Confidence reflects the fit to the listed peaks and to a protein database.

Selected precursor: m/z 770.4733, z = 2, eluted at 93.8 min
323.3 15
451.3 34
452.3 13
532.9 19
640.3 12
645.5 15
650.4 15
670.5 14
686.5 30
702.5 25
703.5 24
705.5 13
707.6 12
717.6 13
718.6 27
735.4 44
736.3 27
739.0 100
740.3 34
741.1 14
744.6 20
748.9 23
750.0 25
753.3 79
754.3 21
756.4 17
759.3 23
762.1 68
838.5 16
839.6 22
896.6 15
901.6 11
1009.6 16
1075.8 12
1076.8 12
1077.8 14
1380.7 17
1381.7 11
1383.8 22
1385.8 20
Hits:
- [TMTpro]-YSLAVGPPK[TMTpro], 95%
Organism: Homo sapiens
Assignments:
y1 451.3
y3 645.5
y4 702.5
b5 838.5
b3-18 650.4
a3 640.3
y1+i 452.3

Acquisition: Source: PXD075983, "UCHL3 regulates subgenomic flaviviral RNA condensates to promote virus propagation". Sample organism: Homo sapiens. The sample: strain: HEK293; material: streptavidin pulldown of cell lysate; extract: biotinylated proteins (BASU proximity labelling, streptavidin enrichment); mixed conditions: ZIKV sfRNA-BoxB or control RNA motif, Zika virus or mock infection. Digestion of the proteins employed trypsin. These are CID spectra acquired on Q Exactive HF. Expect fragment mass errors of up to 0.5 m/z.